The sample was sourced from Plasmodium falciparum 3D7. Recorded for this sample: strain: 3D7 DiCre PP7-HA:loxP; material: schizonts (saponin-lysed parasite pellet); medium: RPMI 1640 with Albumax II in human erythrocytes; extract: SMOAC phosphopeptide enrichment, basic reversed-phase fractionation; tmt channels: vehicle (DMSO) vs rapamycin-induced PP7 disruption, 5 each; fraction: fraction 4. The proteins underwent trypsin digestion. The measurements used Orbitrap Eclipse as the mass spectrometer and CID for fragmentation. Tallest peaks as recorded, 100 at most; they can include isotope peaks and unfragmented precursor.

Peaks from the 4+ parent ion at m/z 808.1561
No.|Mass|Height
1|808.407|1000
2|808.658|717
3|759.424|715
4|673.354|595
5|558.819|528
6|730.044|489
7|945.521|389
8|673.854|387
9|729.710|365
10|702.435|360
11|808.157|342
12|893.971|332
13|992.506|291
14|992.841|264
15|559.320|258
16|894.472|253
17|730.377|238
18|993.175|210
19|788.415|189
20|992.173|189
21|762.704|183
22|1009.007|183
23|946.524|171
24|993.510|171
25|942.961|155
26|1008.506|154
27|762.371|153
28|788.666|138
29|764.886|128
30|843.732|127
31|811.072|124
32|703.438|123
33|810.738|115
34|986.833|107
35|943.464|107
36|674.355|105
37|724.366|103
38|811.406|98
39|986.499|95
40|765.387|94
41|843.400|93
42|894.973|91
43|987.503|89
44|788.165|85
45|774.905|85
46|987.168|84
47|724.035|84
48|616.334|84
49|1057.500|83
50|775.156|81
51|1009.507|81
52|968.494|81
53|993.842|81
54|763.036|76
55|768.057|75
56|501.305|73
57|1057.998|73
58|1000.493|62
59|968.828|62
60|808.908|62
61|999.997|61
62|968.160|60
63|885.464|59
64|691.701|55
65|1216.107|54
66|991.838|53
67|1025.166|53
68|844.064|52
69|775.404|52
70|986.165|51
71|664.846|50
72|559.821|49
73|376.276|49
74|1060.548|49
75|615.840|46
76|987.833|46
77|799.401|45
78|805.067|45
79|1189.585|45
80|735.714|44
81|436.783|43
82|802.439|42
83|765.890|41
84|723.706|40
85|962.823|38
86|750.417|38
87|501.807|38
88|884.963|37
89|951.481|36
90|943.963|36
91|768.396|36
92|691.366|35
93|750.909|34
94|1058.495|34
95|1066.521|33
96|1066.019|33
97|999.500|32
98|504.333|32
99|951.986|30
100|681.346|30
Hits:
- [TMT6plex]-GVK[TMT6plex]EEDNDGGS[Phospho]GK[TMT6plex]EDNEPTQK[TMT6plex] | very strong
PTMs: a TMT 6/10/11-plex tag on the N-terminus, a TMT 6/10/11-plex tag on K3, phosphorylation on S11, a TMT 6/10/11-plex tag on K13 and a TMT 6/10/11-plex tag on K21
Chemical formula: C120[13C]16H222N31[15N]4O52P
Bonds covered: 12 of 20
Species: Plasmodium falciparum
Observed mass: 3228.595 Da
Order taken from the database: G1-E4, G9-S11, G12-K13, N16-E17, P18-T19
Assigned peaks: 808.407 (precursor(4+) iso1), 808.658 (precursor(4+) iso2), 673.354 (b8(2+)), 558.819 (b6(2+)), 945.521 (y6), 673.854 (b8(2+) iso1), 702.435 (y4), 808.157 (precursor(4+)), 893.971 (y13-98(2+)), 559.320 (b6(2+) iso1), 894.472 (y13-98(2+) iso1), 762.704 (b15(3+) iso1), 1009.007 (y15-98(2+) iso1), 946.524 (y6 iso1), 942.961 (y13(2+)), 1008.506 (y15-98(2+)), 762.371 (b15(3+)), 764.886 (b11-98(2+)), 843.732 (b17(3+) iso1), 703.438 (y4 iso1), 943.464 (y13(2+) iso1), 674.355 (b8(2+) iso2), 765.387 (b11-98(2+) iso1), 843.400 (b17(3+)), 894.973 (y13-98(2+) iso2), 1057.500 (y15(2+)), 1009.507 (y15-98(2+) iso2), 763.036 (b15(3+) iso2), 501.305 (b5(2+)), 1057.998 (y15(2+) iso1), 808.908 (precursor(4+) iso3), 844.064 (b17(3+) iso2), 664.846 (b8-17(2+)), 559.821 (b6(2+) iso2), 376.276 (y1), 1060.548 (y7), 615.840 (b7(2+)), 1189.585 (y8), 436.783 (b4(2+)), 802.439 (y10(2+)), 765.890 (b11-98(2+) iso2), 501.807 (b5(2+) iso1), 951.481 (y14-98(2+)), 943.963 (y13(2+) iso2), 1058.495 (y15(2+) iso2), 1066.521 (y16-98(2+) iso1), 1066.019 (y16-98(2+)), 504.333 (y2), 951.986 (y14-98(2+) iso1)